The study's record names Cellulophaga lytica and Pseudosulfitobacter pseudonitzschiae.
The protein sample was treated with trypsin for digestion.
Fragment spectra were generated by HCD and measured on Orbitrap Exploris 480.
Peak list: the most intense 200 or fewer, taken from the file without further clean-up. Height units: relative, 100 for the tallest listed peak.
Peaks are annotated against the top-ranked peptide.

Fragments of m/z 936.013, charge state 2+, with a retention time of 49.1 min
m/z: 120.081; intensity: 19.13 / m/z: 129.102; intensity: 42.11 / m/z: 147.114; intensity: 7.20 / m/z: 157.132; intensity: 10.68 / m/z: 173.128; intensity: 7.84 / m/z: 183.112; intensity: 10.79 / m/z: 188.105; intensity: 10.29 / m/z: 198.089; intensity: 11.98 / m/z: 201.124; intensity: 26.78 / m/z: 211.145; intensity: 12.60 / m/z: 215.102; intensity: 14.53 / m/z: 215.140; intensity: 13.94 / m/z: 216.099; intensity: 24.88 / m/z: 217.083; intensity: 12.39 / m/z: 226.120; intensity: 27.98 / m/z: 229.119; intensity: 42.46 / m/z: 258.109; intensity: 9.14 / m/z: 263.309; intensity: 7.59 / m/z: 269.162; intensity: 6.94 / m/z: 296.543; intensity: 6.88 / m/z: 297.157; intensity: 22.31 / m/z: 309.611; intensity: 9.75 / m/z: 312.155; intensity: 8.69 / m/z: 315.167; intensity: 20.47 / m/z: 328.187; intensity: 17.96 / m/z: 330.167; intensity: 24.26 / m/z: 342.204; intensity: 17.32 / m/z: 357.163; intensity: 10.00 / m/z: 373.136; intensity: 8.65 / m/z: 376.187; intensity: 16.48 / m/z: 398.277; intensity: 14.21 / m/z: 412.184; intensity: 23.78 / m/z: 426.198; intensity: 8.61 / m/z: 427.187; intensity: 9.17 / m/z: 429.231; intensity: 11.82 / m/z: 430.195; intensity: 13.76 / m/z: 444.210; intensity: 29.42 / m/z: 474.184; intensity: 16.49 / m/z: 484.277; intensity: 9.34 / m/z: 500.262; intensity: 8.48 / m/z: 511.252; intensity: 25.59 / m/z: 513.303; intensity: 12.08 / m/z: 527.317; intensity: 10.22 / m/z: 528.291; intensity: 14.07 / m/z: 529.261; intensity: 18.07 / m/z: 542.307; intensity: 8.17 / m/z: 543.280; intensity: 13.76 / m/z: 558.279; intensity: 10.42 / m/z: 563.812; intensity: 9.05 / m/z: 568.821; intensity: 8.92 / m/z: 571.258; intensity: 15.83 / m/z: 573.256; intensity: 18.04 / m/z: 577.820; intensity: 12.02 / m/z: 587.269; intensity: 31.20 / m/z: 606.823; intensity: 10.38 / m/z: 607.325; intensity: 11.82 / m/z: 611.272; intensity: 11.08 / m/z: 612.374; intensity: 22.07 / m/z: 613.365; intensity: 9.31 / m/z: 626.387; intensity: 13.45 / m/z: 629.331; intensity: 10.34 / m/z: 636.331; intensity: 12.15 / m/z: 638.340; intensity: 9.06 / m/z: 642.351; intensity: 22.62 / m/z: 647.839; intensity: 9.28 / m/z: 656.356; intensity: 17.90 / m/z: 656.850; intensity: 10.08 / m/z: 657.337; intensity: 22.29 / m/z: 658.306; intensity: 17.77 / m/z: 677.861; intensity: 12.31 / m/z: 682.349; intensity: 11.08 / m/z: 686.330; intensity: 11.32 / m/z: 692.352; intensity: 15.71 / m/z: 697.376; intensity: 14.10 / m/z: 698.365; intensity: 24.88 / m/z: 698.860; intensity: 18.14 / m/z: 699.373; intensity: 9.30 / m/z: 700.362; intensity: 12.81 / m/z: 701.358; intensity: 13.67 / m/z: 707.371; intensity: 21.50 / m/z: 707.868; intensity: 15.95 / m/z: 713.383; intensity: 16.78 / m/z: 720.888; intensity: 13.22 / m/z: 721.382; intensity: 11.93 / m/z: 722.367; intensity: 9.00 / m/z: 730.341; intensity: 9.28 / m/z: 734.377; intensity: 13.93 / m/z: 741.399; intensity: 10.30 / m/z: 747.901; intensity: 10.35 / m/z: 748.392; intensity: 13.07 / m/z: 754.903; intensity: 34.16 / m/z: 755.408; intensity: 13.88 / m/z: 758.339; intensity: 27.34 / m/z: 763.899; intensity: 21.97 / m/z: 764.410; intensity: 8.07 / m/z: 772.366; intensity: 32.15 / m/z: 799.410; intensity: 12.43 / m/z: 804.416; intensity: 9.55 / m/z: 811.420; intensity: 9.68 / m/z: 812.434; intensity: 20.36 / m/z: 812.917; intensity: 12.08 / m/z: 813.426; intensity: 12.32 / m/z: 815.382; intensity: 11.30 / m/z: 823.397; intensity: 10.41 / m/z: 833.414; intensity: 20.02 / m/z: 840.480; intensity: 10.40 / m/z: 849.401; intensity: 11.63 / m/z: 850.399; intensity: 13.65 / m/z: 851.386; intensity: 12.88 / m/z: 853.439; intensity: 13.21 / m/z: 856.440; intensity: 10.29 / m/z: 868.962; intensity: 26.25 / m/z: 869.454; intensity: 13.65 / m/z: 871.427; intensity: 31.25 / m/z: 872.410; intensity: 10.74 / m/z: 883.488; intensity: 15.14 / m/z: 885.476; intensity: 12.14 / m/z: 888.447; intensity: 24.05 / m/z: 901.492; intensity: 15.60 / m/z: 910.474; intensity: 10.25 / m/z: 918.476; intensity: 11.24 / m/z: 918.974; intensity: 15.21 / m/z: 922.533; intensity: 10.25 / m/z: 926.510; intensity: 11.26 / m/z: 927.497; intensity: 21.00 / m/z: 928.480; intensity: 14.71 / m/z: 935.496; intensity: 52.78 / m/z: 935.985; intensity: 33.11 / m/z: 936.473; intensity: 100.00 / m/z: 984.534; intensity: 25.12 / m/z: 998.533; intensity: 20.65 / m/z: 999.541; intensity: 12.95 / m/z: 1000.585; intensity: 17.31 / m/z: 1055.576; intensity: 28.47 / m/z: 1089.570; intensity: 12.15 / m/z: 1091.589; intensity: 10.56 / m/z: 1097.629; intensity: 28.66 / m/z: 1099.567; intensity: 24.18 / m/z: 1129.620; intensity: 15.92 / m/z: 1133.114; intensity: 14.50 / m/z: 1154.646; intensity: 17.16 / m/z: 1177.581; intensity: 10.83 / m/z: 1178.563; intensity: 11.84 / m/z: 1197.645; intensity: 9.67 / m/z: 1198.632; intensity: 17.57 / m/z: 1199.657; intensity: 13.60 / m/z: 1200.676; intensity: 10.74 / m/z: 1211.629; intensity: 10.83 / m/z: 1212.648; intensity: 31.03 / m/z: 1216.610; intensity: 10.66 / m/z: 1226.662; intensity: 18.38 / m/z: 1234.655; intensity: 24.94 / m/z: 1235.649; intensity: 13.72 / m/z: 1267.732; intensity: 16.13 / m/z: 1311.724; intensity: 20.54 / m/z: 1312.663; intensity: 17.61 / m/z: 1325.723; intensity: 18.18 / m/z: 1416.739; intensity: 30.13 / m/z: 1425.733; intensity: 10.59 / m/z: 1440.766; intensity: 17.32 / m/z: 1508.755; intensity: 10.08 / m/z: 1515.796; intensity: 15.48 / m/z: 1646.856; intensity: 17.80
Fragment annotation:
* 129.102 = y1-H2O
* 201.124 = b2
* 1099.567 = b10
* 297.157 = b3-H2O
* 927.497 = precursor-NH3++
* 1311.724 = y12-NH3
* 315.167 = b3
* 656.356 = b6
* 1312.663 = b12
* 1198.632 = b11
* 1440.766 = y13-NH3
* 713.383 = b7
* 901.492 = y8
* 883.488 = y8-H2O
* 543.280 = b5
* 720.888 = y13-NH3++
* 429.231 = y4-NH3
* 183.112 = b2-H2O
* 1425.733 = b13
* 656.850 = b12++
* 1197.645 = y11-H2O
* 804.416 = b15-H2O++
* 647.839 = b12-H2O++
* 638.340 = b6-H2O
* 173.128 = a2
* 147.114 = y1
Match: SLNVELGEKEVNIAEVK, 0.98
PTMs: none
Molecular formula: C81H139N21O29
Bonds covered: 11 of 16
Observed mass: 1870.011 Da
Peptide ends: one end was not made by the enzyme
Stretches of unproven order: S1-L2, V4-E5, E8-K9, A14-V16